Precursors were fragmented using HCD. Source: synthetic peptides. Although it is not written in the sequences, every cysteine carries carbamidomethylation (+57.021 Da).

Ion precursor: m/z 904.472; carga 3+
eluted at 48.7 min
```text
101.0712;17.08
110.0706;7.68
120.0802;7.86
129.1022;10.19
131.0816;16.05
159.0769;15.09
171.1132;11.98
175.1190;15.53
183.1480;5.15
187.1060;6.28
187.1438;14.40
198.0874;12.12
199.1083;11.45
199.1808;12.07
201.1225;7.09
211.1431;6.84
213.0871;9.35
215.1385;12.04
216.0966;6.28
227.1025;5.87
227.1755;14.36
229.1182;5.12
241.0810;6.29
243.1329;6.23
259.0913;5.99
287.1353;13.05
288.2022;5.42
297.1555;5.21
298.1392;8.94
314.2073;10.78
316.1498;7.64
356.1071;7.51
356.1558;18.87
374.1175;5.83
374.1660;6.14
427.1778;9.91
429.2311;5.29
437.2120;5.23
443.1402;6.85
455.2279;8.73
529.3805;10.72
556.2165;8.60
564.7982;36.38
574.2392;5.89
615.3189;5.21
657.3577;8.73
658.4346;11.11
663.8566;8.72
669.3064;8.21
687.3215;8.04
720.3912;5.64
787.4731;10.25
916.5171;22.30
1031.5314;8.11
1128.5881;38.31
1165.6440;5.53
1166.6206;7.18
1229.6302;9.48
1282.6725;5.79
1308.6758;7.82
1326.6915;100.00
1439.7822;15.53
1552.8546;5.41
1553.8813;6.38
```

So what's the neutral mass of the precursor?
Take the m/z, subtract 1.00728, multiply what remains by 3, and you get 2710.394 Da.

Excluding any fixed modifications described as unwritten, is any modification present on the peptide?
No modification to report.

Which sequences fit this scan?
SAQSVEEDSILIIPTPDEEEKILR
Confidence in the match: 99%

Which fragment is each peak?
175.1190,y(1)
288.2022,y(2)
529.3805,y(4)
658.4346,y(5)
787.4731,y(6)
916.5171,y(7)
1031.5314,y(8)
1128.5881,y(9)
564.7982,y(9)^2+
1229.6302,y(10)
615.3189,y(10)^2+
1326.6915,y(11)
663.8566,y(11)^2+
1439.7822,y(12)
720.3912,y(12)^2+
1552.8546,y(13)
159.0769,b(2)
287.1353,b(3)
374.1660,b(4)
1308.6758,y(11)-H2O
356.1558,b(4)-H2O
455.2279,b(5)-H2O
131.0816,a(2)
171.1132,internal-PT-CO
183.1480,internal-IP-CO
187.1060,internal-SV
198.0874,internal-QS-H2O
199.1083,internal-PT
199.1808,internal-IL-CO
201.1225,internal-SI
211.1431,internal-IP
213.0871,internal-PD
216.0966,internal-QS
227.1755,internal-IL
229.1182,internal-VE
241.0810,internal-EE-H2O
259.0913,internal-EE
298.1392,internal-SVE-H2O
314.2073,internal-SIL
316.1498,internal-SVE
356.1071,internal-EED-H2O
374.1175,internal-EED
429.2311,internal-DSIL
101.0712,Q immonium

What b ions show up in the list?
b2, b3 and b4.